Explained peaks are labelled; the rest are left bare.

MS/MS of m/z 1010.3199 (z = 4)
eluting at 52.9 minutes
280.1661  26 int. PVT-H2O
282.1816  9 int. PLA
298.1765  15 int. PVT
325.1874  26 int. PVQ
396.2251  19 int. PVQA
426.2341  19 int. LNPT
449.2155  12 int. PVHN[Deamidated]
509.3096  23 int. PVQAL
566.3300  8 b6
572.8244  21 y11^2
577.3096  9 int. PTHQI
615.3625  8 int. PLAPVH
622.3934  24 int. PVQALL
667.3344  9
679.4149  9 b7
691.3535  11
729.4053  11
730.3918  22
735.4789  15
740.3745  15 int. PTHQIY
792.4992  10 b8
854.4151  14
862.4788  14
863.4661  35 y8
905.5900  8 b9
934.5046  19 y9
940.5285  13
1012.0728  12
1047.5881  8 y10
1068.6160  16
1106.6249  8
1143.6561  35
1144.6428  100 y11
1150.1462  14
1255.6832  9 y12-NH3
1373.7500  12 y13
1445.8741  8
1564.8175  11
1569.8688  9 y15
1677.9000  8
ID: AVPVQALLLNQELLLNPTHQIYPVTQPLAPVHN[Deamidated]PISV
Conf.: 90%
Other candidates: none
Modified residues: deamidation on N33 | Calculated monoisotopic mass: 4037.2354 Da | Precursor mass error: +3.7 ppm | Matched intensity: 67% | Bonds covered: 10 of 36 | Stretches of unproven order: A1-A6, N10-Y22, P23-V24, T25-Q26, P30-V37

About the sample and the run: Source species: Homo sapiens. Breast milk peptide extracts analysed by HPLC-high resolution MS/MS on a Q Exactive instrument; peptides matched to bovine milk proteins. Conditions of this sample: material: breast milk. Fragmentation | HCD.